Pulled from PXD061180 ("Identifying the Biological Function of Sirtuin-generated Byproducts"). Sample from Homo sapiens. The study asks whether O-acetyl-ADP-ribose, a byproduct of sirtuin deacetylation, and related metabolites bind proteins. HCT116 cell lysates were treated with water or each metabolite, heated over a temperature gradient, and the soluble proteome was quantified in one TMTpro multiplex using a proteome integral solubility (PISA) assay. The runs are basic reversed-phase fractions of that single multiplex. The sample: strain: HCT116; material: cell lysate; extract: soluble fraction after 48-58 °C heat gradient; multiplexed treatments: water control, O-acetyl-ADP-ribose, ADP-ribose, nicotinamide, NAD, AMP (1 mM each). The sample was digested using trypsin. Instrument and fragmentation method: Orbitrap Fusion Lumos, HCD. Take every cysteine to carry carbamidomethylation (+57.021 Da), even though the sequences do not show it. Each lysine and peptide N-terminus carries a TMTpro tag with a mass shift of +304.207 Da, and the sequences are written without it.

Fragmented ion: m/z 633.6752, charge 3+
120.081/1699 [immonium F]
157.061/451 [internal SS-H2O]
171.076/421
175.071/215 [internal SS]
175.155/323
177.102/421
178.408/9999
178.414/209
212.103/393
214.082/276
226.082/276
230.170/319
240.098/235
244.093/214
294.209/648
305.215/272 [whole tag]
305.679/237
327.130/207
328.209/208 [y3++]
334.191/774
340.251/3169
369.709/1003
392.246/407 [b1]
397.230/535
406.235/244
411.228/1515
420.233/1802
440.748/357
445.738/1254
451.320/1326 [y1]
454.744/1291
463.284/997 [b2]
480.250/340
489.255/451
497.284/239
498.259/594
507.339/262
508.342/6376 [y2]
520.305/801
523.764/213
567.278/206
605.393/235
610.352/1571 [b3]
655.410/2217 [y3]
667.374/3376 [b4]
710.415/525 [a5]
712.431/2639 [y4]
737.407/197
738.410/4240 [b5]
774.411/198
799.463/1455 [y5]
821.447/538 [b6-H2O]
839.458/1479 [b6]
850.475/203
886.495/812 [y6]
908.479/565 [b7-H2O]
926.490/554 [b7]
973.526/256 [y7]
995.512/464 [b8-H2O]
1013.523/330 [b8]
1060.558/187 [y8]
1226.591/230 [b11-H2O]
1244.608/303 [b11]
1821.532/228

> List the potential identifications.
#1 SAFGATSSSSGFGK, probability 0.99

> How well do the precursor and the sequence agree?
The computed m/z is 633.6750; the error is therefore +0.4 ppm.

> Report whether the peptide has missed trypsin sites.
No.

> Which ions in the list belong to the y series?
y1, y2, y3, y4, y5, y6, y7 and y8.